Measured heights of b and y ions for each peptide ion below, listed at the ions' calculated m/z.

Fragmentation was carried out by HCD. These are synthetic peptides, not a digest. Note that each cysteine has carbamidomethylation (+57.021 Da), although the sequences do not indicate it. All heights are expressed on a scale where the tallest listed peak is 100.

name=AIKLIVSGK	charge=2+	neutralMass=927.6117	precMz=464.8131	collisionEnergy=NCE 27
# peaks
- 147.113=5.6 "y1"
- 185.128=17.9 "b2"
- 204.134=7.4 "y2"
- 291.166=16.2 "y3"
- 313.223=4.6 "b3"
- 372.753=100.0 "y7(2+)"
- 390.235=16.4 "y4"
- 426.307=15.4 "b4"
- 429.295=16.2 "y8(2+)"
- 503.319=31.2 "y5"
- 539.392=5.6 "b5"
- 616.403=58.2 "y6"
- 638.460=3.5 "b6"
- 725.492=1.4 "b7"
- 744.498=60.9 "y7"
- 782.513=1.1 "b8"
- 857.582=1.2 "y8"

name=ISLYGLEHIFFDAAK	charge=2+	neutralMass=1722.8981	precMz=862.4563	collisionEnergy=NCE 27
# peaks
- 147.113=28.6 "y1"
- 201.123=20.3 "b2"
- 218.150=26.0 "y2"
- 289.187=51.5 "y3"
- 314.207=21.4 "b3"
- 404.214=17.2 "y4"
- 474.751=2.4 "y8(2+)"
- 477.271=8.0 "b4"
- 534.292=15.9 "b5"
- 551.282=23.3 "y5"
- 595.814=3.3 "y10(2+)"
- 624.325=38.9 "y11(2+)"
- 647.376=6.0 "b6"
- 698.351=50.7 "y6"
- 705.856=100.0 "y12(2+)"
- 718.366=13.9 "b12(2+)"
- 753.885=5.9 "b13(2+)"
- 762.398=99.4 "y13(2+)"
- 776.419=10.1 "b7"
- 805.914=94.9 "y14(2+)"
- 811.435=33.6 "y7"
- 913.478=24.7 "b8"
- 948.494=61.9 "y8"
- 1026.562=31.9 "b9"
- 1077.536=65.8 "y9"
- 1173.630=21.0 "b10"
- 1190.620=24.4 "y10"
- 1247.642=91.8 "y11"
- 1320.699=10.5 "b11"
- 1410.705=43.2 "y12"
- 1435.726=36.7 "b12"
- 1506.763=19.3 "b13"
- 1523.789=9.1 "y13"
- 1577.800=21.3 "b14"

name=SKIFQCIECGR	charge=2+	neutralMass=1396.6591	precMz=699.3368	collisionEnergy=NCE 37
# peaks
- 175.119=8.1 "y1"
- 216.134=69.3 "b2"
- 232.140=6.5 "y2"
- 329.218=37.6 "b3"
- 392.171=22.9 "y3"
- 461.697=0.8 "y7(2+)"
- 476.287=5.4 "b4"
- 521.214=16.5 "y4"
- 604.345=1.1 "b5"
- 634.298=18.2 "y5"
- 655.821=3.0 "y10(2+)"
- 764.376=0.8 "b6"
- 794.328=44.8 "y6"
- 922.387=42.0 "y7"
- 1069.455=100.0 "y8"
- 1166.533=1.2 "b9"
- 1182.539=43.9 "y9"

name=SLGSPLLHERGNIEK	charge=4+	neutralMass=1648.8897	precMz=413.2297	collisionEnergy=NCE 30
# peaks
- 147.113=20.7 "y1"
- 201.123=18.2 "b2"
- 258.145=10.4 "b3"
- 276.155=8.8 "y2"
- 328.174=2.5 "y8(3+)"
- 358.706=1.4 "y6(2+)"
- 389.239=0.8 "y3"
- 423.227=4.1 "y7(2+)"
- 435.914=100.0 "y11(3+)"
- 458.921=1.5 "b13(3+)"
- 464.925=4.4 "y12(3+)"
- 491.757=38.6 "y8(2+)"
- 548.299=75.0 "y9(2+)"
- 560.304=1.3 "y5"
- 604.841=63.7 "y10(2+)"
- 653.367=75.4 "y11(2+)"
- 696.883=3.5 "y12(2+)"
- 716.405=5.1 "y6"
- 725.394=4.0 "y13(2+)"
- 845.448=6.9 "y7"
- 982.506=11.4 "y8"
- 1095.591=4.9 "y9"